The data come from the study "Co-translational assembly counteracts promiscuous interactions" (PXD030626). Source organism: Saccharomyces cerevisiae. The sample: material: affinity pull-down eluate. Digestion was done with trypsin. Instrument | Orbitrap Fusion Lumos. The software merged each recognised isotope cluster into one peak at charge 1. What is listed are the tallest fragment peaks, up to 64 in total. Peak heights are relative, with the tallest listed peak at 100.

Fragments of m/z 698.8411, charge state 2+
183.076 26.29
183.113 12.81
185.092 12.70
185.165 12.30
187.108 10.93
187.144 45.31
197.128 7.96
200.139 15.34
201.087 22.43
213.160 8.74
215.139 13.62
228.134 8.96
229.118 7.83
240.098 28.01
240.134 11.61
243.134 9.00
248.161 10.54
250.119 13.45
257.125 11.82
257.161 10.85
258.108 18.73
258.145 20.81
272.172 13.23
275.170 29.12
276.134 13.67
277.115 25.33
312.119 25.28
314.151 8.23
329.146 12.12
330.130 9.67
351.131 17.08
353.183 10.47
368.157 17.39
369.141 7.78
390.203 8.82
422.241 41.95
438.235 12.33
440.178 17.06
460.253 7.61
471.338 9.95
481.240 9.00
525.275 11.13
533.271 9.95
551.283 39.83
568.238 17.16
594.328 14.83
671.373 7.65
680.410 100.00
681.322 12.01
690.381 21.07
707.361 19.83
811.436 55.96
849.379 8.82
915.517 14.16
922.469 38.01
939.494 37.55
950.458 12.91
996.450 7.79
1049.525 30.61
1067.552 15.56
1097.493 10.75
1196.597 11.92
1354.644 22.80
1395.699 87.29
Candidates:
  EAEQQLFEFQK 0.99
PTMs: none | Molecular formula: C63H93N15O21 | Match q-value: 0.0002 | From protein: Importin beta SMX1 (SXM1, Q04175) | Position in protein: 24-34 | Precursor neutral mass: 1395.668 Da
Peaks accounted for: b2-H2O+ 183.076, b2+ 201.087, y2-H2O+ 257.161, y2-NH3+ 258.145, y2+ 275.170, b3-H2O+ 312.119, int. AEQ 329.146, b3+ 330.130, int. LFE 390.203, y3+ 422.241, b4-H2O+ 440.178, y8-H2O++ 525.275, y4-H2O+ 533.271, y4+ 551.283, b5-H2O+ 568.238, b6-H2O+ 681.322, y6+ 811.436, y7-NH3+ 922.469, y7+ 939.494, y8+ 1067.552, y9+ 1196.597